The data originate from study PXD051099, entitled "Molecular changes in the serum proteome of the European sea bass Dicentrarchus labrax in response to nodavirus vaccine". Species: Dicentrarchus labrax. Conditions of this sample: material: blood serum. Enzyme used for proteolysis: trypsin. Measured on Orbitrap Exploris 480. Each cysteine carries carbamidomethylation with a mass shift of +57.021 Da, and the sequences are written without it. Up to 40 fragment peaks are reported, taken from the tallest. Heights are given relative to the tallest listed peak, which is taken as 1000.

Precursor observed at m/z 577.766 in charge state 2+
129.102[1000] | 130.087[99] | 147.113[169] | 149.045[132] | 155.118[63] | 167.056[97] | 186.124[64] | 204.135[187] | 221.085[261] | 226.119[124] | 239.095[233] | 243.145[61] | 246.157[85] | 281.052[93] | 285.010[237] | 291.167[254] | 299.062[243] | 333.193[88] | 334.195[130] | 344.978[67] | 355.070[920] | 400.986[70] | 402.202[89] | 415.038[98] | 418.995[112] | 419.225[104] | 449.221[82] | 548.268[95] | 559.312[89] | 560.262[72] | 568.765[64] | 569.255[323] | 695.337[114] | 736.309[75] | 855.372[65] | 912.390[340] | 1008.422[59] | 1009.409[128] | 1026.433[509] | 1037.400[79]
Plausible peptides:
- KNGCFEQSGK 0.99
Modified residues: only the fixed ones
Molecular formula: C47H75N15O17S
Theoretical neutral mass: 1153.5186 Da
Explained intensity: 55%
Bonds covered: 9 of 9
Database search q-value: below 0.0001
Order not fixed by the main ion series: none
Ion assignments: 129.102 y1-H2O; 1026.433 y9; 912.390 y8; 569.255 parent-NH3(2+); 291.167 y3; 204.135 y2; 147.113 y1; 1009.409 y9-NH3; 226.119 b2-NH3; 695.337 y6; 419.225 y4; 130.087 y1-NH3; 548.268 y5; 402.202 y4-NH3; 736.309 b6; 855.372 y7; 568.765 parent-H2O(2+); 186.124 y2-H2O; 243.145 b2; 1008.422 b9